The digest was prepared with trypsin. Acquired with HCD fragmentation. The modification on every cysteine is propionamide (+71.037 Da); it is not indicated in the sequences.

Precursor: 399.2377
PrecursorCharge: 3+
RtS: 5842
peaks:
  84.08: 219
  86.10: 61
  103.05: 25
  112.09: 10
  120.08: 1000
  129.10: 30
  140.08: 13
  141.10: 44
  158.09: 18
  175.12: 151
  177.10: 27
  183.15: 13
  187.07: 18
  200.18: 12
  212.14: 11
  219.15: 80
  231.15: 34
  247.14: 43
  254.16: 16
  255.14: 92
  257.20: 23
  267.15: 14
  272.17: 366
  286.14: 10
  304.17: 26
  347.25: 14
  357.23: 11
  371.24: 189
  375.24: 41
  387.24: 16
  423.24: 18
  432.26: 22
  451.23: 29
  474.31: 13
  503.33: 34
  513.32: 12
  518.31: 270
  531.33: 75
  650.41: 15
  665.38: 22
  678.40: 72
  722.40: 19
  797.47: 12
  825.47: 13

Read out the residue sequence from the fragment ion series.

Precursor m/z 399.2377 at 3+ works out to 1194.691 Da neutral mass.

y ions in order from the C-terminus, measured from water plus a proton (19.018):
y1 175.12: +156.10 = R
y2 272.17: +97.05 = P
y3 371.24: +99.07 = V
y4 518.31: +147.07 = F
y5 665.38: +147.07 = F
y6 722.40: +57.02 = G
End of the y ladder to MH+: 473.30 = a gap of unknown composition

We read the b series from the N-terminus, starting from a proton (1.007):
b? 375.24: +374.23 = a gap of unknown composition
b? 474.31: +99.07 = V
b? 531.33: +57.02 = G
b? 678.40: +147.07 = F
b? 825.47: +147.07 = F
MH+ minus water minus the last b ion: 352.22 = a gap of unknown composition

Partial sequence: (374.23 Da)VGFFVPR.

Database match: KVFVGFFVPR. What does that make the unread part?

374.23 = KVF (calculated 374.232)
Calculated mass 1194.691 Da; observed 1194.691 Da.

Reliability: almost certain
Fragment annotation:
120.08 immonium F
272.17 y2
518.31 y4
84.08 immonium K-NH3
371.24 y3
175.12 y1
255.14 y2-NH3
219.15 VF-CO internal
531.33 b5
678.40 b6
247.14 VF internal
375.24 b3
503.33 a5
451.23 FVGF internal
304.17 FVG internal
665.38 y5
722.40 y6
158.09 y1-NH3
254.16 y2-H2O
347.25 a3
825.47 b7
474.31 b4
200.18 a2
513.32 b5-H2O
797.47 a7
357.23 b3-H2O
112.09 immonium R-NH3